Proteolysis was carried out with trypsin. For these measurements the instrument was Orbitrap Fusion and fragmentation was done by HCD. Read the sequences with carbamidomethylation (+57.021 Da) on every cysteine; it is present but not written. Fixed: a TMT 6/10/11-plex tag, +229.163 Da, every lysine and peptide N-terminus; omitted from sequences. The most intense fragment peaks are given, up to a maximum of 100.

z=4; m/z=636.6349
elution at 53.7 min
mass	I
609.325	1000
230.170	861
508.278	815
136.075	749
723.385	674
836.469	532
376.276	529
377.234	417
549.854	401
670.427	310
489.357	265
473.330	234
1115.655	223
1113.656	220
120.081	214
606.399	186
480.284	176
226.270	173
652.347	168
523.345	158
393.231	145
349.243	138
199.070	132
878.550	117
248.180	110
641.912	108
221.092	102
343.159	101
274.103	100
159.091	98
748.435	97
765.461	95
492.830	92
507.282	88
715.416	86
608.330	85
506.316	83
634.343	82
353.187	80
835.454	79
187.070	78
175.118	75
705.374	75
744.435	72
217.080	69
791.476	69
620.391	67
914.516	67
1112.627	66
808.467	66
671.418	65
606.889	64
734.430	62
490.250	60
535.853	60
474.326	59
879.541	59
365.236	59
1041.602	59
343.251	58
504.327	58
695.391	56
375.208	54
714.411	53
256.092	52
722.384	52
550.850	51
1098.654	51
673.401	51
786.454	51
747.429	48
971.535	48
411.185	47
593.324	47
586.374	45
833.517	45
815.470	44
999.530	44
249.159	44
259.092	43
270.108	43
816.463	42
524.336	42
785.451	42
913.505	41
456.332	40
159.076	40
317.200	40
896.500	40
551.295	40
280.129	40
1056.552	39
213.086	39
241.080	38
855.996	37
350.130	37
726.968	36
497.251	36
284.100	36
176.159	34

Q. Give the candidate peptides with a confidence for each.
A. KLAVNNIAGIEEVNMIK
Reliability: high, 99%

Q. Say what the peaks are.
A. whole tag (230.170), y1 (376.276), b6(2+) (549.854), b9(2+) (670.427), y2 (489.357), b7(2+) (606.399), b8(2+) (641.912), b5(2+) (492.830), b11(2+) (791.476), y3 (620.391), y4 (734.430), y11-18(2+) (714.411), y5 (833.517), y15-18(2+) (913.505), b12(2+) (855.996), b10(2+) (726.968)

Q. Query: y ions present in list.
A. y1, y2, y3, y4 and y5.

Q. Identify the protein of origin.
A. Transcription factor BTF3 homolog 4 (BTF3L4, Q96K17), residues 45 to 61.

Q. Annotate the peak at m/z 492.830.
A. The ion b5(2+) accounts for m/z 492.830: the first 5 residues (KLAVN), charge 2+.

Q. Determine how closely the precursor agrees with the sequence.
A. The calculated m/z is 636.6354, so the error is -0.8 ppm.